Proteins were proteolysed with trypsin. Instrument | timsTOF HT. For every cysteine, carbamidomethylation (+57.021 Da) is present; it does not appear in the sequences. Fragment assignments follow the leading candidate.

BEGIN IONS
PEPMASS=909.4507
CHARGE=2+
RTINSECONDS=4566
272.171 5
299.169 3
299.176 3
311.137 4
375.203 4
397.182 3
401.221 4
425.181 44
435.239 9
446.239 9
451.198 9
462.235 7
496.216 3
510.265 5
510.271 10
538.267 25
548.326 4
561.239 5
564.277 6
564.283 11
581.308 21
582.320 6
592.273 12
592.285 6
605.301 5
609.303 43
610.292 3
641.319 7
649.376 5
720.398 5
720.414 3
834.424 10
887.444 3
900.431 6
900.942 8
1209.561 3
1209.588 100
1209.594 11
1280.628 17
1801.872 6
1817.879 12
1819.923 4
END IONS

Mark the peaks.
272.171 → y2+ +PR
435.239 → y3+ +Y
548.326 → y4+ +L
649.376 → y5+ +T
720.398 → y6+ +A
1209.588 → y10+
605.301 → y10++
1280.628 → y11+ +A
311.137 → b2+ +YF
425.181 → b3+ +N
538.267 → b4+ +L
609.303 → b5+ +A
592.273 → b5-NH3+
397.182 → a3+
510.271 → a4+
581.308 → a5+
900.431 → parent-H2O++
900.942 → parent-NH3++
1817.879 → parent+
299.169 → internal NLA
375.203 → internal FNL
446.239 → internal FNLA

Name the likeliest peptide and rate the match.
YFNLAPNYDATLYPR
Probability: 99%

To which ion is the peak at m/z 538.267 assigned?
The peak at m/z 538.267 is b4+: the first 4 residues (YFNL), charge 1+.